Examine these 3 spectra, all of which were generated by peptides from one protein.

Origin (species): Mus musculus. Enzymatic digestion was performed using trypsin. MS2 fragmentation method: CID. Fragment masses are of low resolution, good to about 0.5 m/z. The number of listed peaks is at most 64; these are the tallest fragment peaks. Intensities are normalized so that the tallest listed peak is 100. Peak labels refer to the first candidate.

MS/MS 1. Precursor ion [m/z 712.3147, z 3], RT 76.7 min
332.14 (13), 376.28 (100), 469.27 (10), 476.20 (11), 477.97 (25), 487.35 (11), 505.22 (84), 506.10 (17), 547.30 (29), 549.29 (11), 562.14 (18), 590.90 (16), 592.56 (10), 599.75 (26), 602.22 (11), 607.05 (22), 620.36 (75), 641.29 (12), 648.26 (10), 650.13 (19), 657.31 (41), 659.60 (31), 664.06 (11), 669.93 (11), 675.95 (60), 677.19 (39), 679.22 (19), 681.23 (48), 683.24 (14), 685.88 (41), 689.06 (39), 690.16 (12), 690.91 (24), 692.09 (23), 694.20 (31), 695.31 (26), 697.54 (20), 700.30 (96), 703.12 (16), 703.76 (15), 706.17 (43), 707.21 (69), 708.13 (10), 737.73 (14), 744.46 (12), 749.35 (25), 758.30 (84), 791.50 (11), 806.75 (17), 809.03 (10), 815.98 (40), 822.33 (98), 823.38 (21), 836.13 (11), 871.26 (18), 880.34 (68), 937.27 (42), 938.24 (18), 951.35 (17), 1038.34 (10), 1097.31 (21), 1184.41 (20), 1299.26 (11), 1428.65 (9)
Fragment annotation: y1 376.28; y6++ 476.20; y2 or b2 505.22; b7++ 549.29; b3 562.14; y8-H2O++ 590.90; b8++ 592.56; y8++ 599.75; y3-H2O 602.22; y3 620.36; b9-H2O++ 641.29; b9++ 650.13; y9++ 657.31; y4 707.21; y4 13C 708.13; b11-H2O++ 749.35; b11++ 758.30; b12-H2O++ or y12-H2O++ 806.75; y12++ or b12++ 815.98; b5 822.33; b5 13C 823.38; y5 836.13; b13-H2O++ 871.26; b13++ 880.34; b6 937.27; b6 13C 938.24; y6 951.35; y7 1038.34; b7 1097.31; b8 1184.41; b9 1299.26; b10 1428.65
Best hit: (tmt)-C(cam)DGFLDC(cam)SDESDEK(tmt), probability 99%

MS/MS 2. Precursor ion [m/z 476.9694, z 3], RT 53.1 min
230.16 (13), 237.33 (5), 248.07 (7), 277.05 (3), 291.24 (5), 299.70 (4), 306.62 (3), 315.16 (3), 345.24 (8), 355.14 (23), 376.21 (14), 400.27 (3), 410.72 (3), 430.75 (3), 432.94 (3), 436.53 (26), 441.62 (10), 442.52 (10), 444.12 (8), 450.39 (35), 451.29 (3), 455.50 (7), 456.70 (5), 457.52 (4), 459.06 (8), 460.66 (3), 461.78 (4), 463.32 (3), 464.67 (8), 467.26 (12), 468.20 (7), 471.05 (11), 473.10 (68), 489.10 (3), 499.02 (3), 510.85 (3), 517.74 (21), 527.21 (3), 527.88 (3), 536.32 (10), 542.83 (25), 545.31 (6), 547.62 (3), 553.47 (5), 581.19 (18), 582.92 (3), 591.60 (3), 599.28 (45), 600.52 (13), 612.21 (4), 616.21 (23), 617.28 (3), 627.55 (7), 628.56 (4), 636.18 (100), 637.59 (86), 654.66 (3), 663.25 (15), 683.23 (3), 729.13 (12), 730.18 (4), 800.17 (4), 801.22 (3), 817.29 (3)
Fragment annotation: y1 376.21; parent-H2O+++ 471.05; y2 473.10; y8++ 542.83; b3 545.31; b4 616.21; b4 13C 617.28; b5 729.13; b5 13C 730.18
Best hit: (tmt)-DSLALARPK(tmt), probability 99%

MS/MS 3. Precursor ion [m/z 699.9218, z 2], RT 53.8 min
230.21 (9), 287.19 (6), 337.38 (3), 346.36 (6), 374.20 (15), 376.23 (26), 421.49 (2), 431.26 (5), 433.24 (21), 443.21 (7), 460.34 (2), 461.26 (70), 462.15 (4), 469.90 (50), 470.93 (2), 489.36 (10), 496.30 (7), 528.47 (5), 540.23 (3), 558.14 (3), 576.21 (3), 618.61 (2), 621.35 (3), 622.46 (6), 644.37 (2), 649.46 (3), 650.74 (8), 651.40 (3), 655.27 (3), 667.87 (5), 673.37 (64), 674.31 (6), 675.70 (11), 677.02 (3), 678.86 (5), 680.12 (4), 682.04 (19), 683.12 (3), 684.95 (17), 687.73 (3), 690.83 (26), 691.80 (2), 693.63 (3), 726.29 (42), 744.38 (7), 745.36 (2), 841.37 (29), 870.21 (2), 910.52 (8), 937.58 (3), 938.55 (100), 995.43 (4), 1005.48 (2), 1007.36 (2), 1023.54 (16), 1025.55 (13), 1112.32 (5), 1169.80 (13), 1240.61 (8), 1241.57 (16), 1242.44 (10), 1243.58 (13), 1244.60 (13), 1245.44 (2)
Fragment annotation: b1 287.19; b2 374.20; y1 376.23; a3 433.24; b3-H2O 443.21; b3 461.26; b3 13C 462.15; y7++ 469.90; y2 489.36; b4-H2O 540.23; b4 558.14; b5 655.27; y4 673.37; y4 13C 674.31; parent-H2O++ 690.83; b6 726.29; y5 744.38; y5 13C 745.36; y6 841.37; b8 910.52; y7 938.55; b9-H2O 1005.48; b9 1023.54; y8 1025.55
Best hit: (tmt)-GSSPPAPSLK(tmt), probability 99%

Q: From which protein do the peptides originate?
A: Sortilin-related receptor (Sorl1, O88307).